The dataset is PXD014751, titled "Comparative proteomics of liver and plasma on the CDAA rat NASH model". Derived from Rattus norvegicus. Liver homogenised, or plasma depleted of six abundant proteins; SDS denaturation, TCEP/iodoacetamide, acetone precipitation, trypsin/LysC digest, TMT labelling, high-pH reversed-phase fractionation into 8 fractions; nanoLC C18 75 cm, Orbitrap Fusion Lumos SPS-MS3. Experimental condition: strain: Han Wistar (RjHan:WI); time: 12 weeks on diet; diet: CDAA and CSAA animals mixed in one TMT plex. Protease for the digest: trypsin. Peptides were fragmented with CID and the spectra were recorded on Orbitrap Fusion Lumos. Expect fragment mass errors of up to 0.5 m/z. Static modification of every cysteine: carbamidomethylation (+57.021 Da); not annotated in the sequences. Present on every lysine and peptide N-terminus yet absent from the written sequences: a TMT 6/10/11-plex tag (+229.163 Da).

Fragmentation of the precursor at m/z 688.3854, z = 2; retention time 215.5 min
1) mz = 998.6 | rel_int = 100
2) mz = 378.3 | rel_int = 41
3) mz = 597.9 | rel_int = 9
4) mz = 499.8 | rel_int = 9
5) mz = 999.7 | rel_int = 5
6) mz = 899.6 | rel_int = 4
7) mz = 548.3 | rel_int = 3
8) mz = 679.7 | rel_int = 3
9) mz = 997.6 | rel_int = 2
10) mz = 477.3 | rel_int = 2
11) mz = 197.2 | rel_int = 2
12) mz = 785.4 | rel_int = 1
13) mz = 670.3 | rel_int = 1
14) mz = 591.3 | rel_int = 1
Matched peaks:
378.3 → y3 +PVY
477.3 → y4 +V
899.6 → b6
998.6 → b7 +V
999.7 → b7 13C
Rank 1: LAEELNVPVY (90%)
Modified residues: only the fixed ones; Precursor error: -2.6 ppm; Bond coverage: 2 of 9; From protein: Formimidoyltransferase-cyclodeaminase (Ftcd, O88618); Protein positions: 115-124; Taxon: Rattus norvegicus; Observed mass: 1374.756 Da; Specificity: one end was not made by the enzyme